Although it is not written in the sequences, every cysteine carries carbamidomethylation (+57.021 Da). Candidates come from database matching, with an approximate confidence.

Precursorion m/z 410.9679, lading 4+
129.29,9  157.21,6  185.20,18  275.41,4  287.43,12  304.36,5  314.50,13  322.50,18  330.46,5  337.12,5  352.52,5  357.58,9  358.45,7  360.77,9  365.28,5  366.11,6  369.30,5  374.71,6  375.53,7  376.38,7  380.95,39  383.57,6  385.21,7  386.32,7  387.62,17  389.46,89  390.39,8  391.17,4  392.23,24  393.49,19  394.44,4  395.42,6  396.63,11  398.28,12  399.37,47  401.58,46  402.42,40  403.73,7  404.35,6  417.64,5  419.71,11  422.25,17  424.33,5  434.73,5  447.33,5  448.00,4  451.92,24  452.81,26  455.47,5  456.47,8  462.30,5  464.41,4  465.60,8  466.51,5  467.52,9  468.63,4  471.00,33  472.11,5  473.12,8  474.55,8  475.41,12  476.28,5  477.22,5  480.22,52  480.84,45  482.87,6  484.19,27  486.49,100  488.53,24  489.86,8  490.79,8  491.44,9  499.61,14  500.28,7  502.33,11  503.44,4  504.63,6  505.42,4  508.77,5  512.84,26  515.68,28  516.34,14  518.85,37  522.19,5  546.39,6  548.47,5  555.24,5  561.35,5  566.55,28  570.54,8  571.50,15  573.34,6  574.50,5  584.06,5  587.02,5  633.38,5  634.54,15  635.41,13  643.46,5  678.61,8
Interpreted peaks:
- y4, 475.41
- y5 +A, 546.39
- y6 +P, 643.46
- y8^2 +EA, 422.25
- y9^2 +P, 471.00
- y11^3 +AK, 380.95
- y13^3 +SE, 452.81
- y14^3 +T, 486.49
- y15^3 +P, 518.85
- b2 +SP, 185.20
- b5 +TSE, 502.33
- b6 +A, 573.34
- b5-H2O, 484.19
- y4+i, 476.28
- b5+i, 503.44
Match: SPTSEAKPEAPAAEKK - near certain
Modified residues: none; Elemental formula: C70H117N19O26; Precursor error: +0.5 ppm; Share of listed intensity explained: 25%; Bonds covered: 10 of 15; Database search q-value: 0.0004; Observed mass: 1639.842 Da; Stretches of unproven order: S4-E5, E9-A10, A13-K16

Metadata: Organism of origin: Magallana gigas. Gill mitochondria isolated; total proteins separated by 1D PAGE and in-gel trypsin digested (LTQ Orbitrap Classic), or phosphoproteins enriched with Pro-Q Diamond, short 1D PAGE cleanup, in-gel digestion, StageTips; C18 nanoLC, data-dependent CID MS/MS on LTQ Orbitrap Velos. The sample: material: gill mitochondria; extract: phosphoprotein-enriched mitochondrial proteins. Cleaved with trypsin. Fragment m/z values are accurate only to about 0.5.